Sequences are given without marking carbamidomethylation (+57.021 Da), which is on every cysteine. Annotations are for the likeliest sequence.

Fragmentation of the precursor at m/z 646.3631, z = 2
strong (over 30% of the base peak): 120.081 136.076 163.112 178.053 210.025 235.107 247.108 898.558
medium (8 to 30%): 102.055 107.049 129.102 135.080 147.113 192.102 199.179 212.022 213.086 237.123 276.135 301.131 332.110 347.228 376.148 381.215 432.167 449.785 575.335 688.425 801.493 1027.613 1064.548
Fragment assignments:
* 147.113 = y1 +K
* 347.228 = y3 +SI
* 575.335 = y5 +DI
* 688.425 = y6 +I
* 801.493 = y7 +L
* 898.558 = y8 +P
* 449.785 = y8++
* 1027.613 = y9 +E
* 129.102 = y1-H2O
* 247.108 = b2-H2O
* 376.148 = b3-H2O
* 237.123 = a2
* 102.055 = imm(E)
* 136.076 = imm(Y)
Peptide call: YTEPLIDISIK
Match probability: 0.99
Alternative assignments: nothing close
Modifications: none
Precursor error: +3.5 ppm
Bond coverage: 7 of 10
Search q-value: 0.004

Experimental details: Digest: trypsin. Instrument: Q Exactive (fragmentation by HCD).